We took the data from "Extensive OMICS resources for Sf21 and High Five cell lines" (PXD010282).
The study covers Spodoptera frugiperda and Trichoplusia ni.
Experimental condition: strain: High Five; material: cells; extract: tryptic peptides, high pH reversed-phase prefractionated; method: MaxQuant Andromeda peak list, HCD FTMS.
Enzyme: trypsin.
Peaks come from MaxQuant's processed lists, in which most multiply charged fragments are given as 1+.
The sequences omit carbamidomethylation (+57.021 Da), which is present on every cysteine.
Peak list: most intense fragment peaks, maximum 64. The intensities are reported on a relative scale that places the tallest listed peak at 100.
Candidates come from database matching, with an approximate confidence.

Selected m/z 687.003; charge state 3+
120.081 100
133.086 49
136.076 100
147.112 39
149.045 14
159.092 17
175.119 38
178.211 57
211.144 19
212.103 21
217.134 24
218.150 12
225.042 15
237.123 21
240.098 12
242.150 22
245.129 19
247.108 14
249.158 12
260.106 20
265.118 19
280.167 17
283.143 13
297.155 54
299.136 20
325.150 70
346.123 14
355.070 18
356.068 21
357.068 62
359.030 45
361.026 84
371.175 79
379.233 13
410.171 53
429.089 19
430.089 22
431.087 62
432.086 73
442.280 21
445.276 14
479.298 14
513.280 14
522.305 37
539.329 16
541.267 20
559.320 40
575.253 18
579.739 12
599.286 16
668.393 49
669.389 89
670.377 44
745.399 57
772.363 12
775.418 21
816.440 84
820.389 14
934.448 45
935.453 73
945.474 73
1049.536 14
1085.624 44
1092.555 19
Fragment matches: 147.11: y1+ +K | 218.15: y2+ +A | 445.28: y4+ +NL | 559.32: y5+ +N | 280.17: y5++ | 745.40: y6+ +W | 816.44: y7+ +A | 945.47: y8+ +E | 1092.56: y9+ +F | 265.12: b2+ +YT | 541.27: b4+ +YL | 247.11: b2-H2O+ | 410.17: b3-H2O+ | 237.12: a2+ | 299.14: int PNS | 120.08: Imm-F | 136.08: Imm-Y | 159.09: Imm-W
Top hit: YTYLQPNSFEAWNNLAK
Probability correct: 99%
Mods: none | Formula: C96H135N23O28 | Calculated monoisotopic mass: 2057.9847 Da | Matched intensity: 32% | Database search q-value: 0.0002 | From protein: Tetratricopeptide repeat protein 27 (LOC113508758, A0A7E5X547) | Order taken from the database: Y1-T2, Y3-L4, Q5-S8, N14-L15